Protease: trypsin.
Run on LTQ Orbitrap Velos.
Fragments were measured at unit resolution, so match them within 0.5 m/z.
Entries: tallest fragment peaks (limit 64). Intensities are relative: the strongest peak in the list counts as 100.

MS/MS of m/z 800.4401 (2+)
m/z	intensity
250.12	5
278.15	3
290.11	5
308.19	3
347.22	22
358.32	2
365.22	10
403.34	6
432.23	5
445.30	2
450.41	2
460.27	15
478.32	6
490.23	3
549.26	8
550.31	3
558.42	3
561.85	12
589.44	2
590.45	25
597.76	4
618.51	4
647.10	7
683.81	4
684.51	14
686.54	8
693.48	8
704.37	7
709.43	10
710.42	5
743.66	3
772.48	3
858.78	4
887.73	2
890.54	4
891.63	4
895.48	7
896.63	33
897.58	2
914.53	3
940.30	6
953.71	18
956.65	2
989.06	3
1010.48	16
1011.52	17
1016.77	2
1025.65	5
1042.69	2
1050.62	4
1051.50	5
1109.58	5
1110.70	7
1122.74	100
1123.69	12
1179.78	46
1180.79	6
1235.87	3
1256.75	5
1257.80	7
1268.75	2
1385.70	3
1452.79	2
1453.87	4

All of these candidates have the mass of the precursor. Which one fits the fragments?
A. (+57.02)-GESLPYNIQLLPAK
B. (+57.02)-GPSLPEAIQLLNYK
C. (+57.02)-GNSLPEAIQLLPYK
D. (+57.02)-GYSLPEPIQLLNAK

Answer: D
Per candidate, the matched b and y ions number 4 for A, 4 for B, 3 for C and 18 for D.

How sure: 0.85
Peak assignments: 250.12 -> a2 | 278.15 -> b2 | 347.22 -> b3-H2O | 365.22 -> b3 | 445.30 -> y4 | 450.41 -> a4 | 460.27 -> b4-H2O | 478.32 -> b4 | 558.42 -> y5 | 561.85 -> y10 2+ | 618.51 -> y11 2+ | 686.54 -> y6 | 704.37 -> b6 | 743.66 -> y13 2+ | 896.63 -> y8 | 897.58 -> y8 isotope | 914.53 -> b8 | 1042.69 -> b9 | 1122.74 -> y10 | 1123.69 -> y10 isotope | 1235.87 -> y11 | 1268.75 -> b11 | 1453.87 -> b13